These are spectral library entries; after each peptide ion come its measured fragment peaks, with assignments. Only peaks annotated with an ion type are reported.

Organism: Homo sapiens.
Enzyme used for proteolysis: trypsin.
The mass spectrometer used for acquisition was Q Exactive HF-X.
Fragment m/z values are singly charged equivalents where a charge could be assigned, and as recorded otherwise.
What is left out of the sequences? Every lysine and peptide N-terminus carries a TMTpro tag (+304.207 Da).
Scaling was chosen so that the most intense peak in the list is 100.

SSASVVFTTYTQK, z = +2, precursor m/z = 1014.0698
mz=1635.891 int=4 [y(12)]
mz=1477.820 int=8 [y(10)]
mz=1448.759 int=8 [b(11)]
mz=1329.701 int=10 [b(10)-H2O]
mz=1291.722 int=23 [y(8)]
mz=1192.655 int=35 [y(7)]
mz=1184.646 int=5 [b(9)]
mz=1166.638 int=16 [b(9)-H2O]
mz=1083.601 int=16 [b(8)]
mz=1065.591 int=11 [b(8)-H2O]
mz=1045.586 int=28 [y(6)]
mz=982.554 int=42 [b(7)]
mz=964.543 int=4 [b(7)-H2O]
mz=954.558 int=9 [a(7)]
mz=944.538 int=31 [y(5)]
mz=843.491 int=28 [y(4)]
mz=835.486 int=97 [b(6)]
mz=807.488 int=7 [a(6)]
mz=736.417 int=93 [b(5)]
mz=718.406 int=29 [b(5)-H2O]
mz=708.422 int=22 [a(5)]
mz=680.427 int=43 [y(3)]
mz=637.348 int=67 [b(4)]
mz=619.338 int=11 [b(4)-H2O]
mz=609.353 int=8 [a(4)]
mz=579.379 int=29 [y(2)]
mz=562.352 int=8 [y(2)-NH3]
mz=550.316 int=34 [b(3)]
mz=532.305 int=4 [b(3)-H2O]
mz=522.322 int=10 [a(3)]
mz=479.279 int=21 [b(2)]
mz=451.320 int=100 [y(1)]
mz=392.247 int=29 [b(1)]
mz=364.252 int=8 [a(1)]
mz=305.214 int=39 [cleaved tag]
mz=136.076 int=5 [immonium Y]
mz=120.081 int=5 [immonium F]
Probability: 0.99

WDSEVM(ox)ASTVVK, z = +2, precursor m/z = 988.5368
mz=1461.753 int=9 [b(11)-CH4SO]
mz=1421.780 int=6 [y(11)-CH4SO]
mz=1162.571 int=6 [b(8)-CH4SO]
mz=1090.680 int=8 [y(8)-CH4SO]
mz=1075.542 int=8 [b(7)-CH4SO]
mz=1068.499 int=11 [b(6)]
mz=1004.502 int=14 [b(6)-CH4SO]
mz=991.612 int=7 [y(7)-CH4SO]
mz=921.465 int=32 [b(5)]
mz=893.471 int=25 [a(5)]
mz=837.539 int=15 [y(5)]
mz=822.397 int=48 [b(4)]
mz=794.401 int=9 [a(4)]
mz=750.505 int=11 [y(4)]
mz=693.353 int=7 [b(3)]
mz=649.457 int=13 [y(3)]
mz=606.322 int=36 [b(2)]
mz=550.389 int=34 [y(2)]
mz=491.295 int=21 [b(1)]
mz=463.300 int=13 [a(1)]
mz=451.320 int=100 [y(1)]
mz=305.214 int=45 [cleaved tag]
Probability: 0.99

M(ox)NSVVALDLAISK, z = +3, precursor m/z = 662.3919
mz=1263.689 int=1 [b(9)]
mz=1150.611 int=23 [b(8)]
mz=1086.612 int=10 [b(8)-CH4SO]
mz=1035.585 int=10 [b(7)]
mz=950.587 int=4 [y(6)]
mz=922.499 int=68 [b(6)]
mz=894.505 int=2 [a(6)]
mz=858.501 int=7 [b(6)-CH4SO]
mz=851.462 int=99 [b(5)]
mz=835.558 int=3 [y(5)]
mz=787.465 int=8 [b(5)-CH4SO]
mz=752.394 int=100 [b(4)]
mz=735.373 int=1 [b(4)-NH3]
mz=734.383 int=36 [b(4)-H2O]
mz=724.398 int=15 [a(4)]
mz=722.474 int=18 [y(4)]
mz=688.396 int=6 [b(4)-CH4SO]
mz=653.325 int=39 [b(3)]
mz=651.437 int=36 [y(3)]
mz=635.315 int=37 [b(3)-H2O]
mz=589.328 int=2 [b(3)-CH4SO]
mz=566.294 int=3 [b(2)]
mz=538.353 int=73 [y(2)]
mz=520.342 int=2 [y(2)-H2O]
mz=452.250 int=4 [b(1)]
mz=451.320 int=41 [y(1)]
mz=399.224 int=13 [internal VALD]
mz=342.202 int=2 [internal LDL]
mz=305.214 int=6 [cleaved tag]
mz=300.155 int=22 [internal ALD]
mz=284.197 int=2 [internal VAL]
mz=272.160 int=1 [internal AIS]
mz=229.118 int=7 [internal LD]
mz=201.123 int=6 [internal IS]
mz=185.129 int=11 [internal AL]
mz=171.113 int=7 [internal VA]
mz=157.134 int=9 [internal AL-CO]
mz=143.118 int=3 [internal VA-CO]
Probability: 0.99

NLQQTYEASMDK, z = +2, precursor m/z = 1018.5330
mz=1617.813 int=5 [y(11)]
mz=1585.753 int=18 [b(11)]
mz=1504.726 int=6 [y(10)]
mz=1487.705 int=5 [y(10)-NH3]
mz=1376.670 int=14 [y(9)]
mz=1359.643 int=6 [y(9)-NH3]
mz=1339.683 int=12 [b(9)]
mz=1321.664 int=7 [b(9)-H2O]
mz=1252.651 int=26 [b(8)]
mz=1248.612 int=25 [y(8)]
mz=1181.614 int=52 [b(7)]
mz=1164.585 int=8 [b(7)-NH3]
mz=1153.615 int=7 [a(7)]
mz=1147.565 int=26 [y(7)]
mz=1052.571 int=24 [b(6)]
mz=1034.560 int=14 [b(6)-H2O]
mz=1024.576 int=12 [a(6)]
mz=984.500 int=26 [y(6)]
mz=966.489 int=6 [y(6)-H2O]
mz=889.507 int=38 [b(5)]
mz=871.497 int=12 [b(5)-H2O]
mz=861.513 int=5 [a(5)]
mz=855.457 int=48 [y(5)]
mz=788.460 int=48 [b(4)]
mz=784.420 int=46 [y(4)]
mz=771.434 int=5 [b(4)-NH3]
mz=760.465 int=9 [a(4)]
mz=697.388 int=23 [y(3)]
mz=660.401 int=68 [b(3)]
mz=632.405 int=9 [a(3)]
mz=566.348 int=26 [y(2)]
mz=532.342 int=51 [b(2)]
mz=504.347 int=23 [a(2)]
mz=451.320 int=100 [y(1)]
mz=419.258 int=90 [b(1)]
mz=391.263 int=10 [a(1)]
mz=305.214 int=40 [cleaved tag]
Probability: 0.99

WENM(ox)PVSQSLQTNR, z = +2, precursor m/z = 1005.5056
mz=2010.004 int=18 [precursor]
mz=1817.880 int=6 [b(13)-H2O]
mz=1455.720 int=36 [y(13)-CH4SO]
mz=1326.678 int=32 [y(12)-CH4SO]
mz=1212.634 int=22 [y(11)-CH4SO]
mz=1129.596 int=100 [y(10)]
mz=1112.572 int=8 [y(10)-NH3]
mz=1100.572 int=5 [b(7)-CH4SO]
mz=1077.535 int=4 [b(6)]
mz=1032.543 int=4 [y(9)]
mz=1013.539 int=9 [b(6)-CH4SO]
mz=933.476 int=22 [y(8)]
mz=881.415 int=13 [b(4)]
mz=847.448 int=5 [y(7) iso1]
mz=846.445 int=5 [y(7)]
mz=817.417 int=18 [b(4)-CH4SO]
mz=734.381 int=37 [b(3)]
mz=718.385 int=14 [y(6)]
mz=706.386 int=25 [a(3)]
mz=631.353 int=8 [y(5)]
mz=620.337 int=25 [b(2)]
mz=592.342 int=6 [a(2)]
mz=518.269 int=9 [y(4)]
mz=491.295 int=27 [b(1)]
mz=463.300 int=28 [a(1)]
mz=390.210 int=5 [y(3)]
mz=373.183 int=6 [y(3)-NH3]
mz=305.214 int=22 [cleaved tag]
mz=289.163 int=6 [y(2)]
mz=272.135 int=6 [y(2)-NH3]
mz=175.119 int=21 [y(1)]
mz=158.093 int=4 [y(1)-NH3]
Probability: 0.99